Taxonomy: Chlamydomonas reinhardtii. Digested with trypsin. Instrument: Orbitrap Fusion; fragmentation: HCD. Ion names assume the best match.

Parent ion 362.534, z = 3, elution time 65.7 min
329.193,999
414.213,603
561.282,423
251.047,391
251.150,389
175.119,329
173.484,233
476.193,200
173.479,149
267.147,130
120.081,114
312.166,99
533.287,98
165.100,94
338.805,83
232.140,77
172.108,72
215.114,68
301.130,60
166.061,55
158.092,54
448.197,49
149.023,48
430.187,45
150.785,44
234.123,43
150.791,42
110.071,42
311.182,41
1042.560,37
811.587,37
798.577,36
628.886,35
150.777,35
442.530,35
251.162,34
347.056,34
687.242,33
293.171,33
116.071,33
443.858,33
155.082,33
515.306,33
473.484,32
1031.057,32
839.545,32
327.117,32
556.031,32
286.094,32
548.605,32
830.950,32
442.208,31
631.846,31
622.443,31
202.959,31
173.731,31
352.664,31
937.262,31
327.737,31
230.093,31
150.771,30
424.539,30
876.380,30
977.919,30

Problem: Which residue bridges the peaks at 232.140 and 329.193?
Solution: Gap: 97.053 | Match: proline (P) | Residue mass: 97.053

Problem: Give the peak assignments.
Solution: 110.071 = H immonium, 120.081 = F immonium, 155.082 = internal-PG, 158.092 = y1-NH3, 165.100 = y3²⁺, 175.119 = y1, 215.114 = y2-NH3, 232.140 = y2, 251.150 = b2, 301.130 = internal-HY, 311.182 = y3-H2O, 312.166 = y3-NH3, 329.193 = y3, 414.213 = b3, 448.197 = internal-HYF, 533.287 = a4, 561.282 = b4

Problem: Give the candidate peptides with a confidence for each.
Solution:
1. IHYFPVPGR (almost certain, 99%)

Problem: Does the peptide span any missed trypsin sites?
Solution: No site was missed.

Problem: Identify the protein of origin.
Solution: Uncharacterized protein (CHLRE_16g670973v5, A8JBE2), residues 5 to 13.

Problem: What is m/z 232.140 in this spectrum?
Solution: For m/z 232.140, the assignment is y2: the last 2 residues (GR), charge 1+.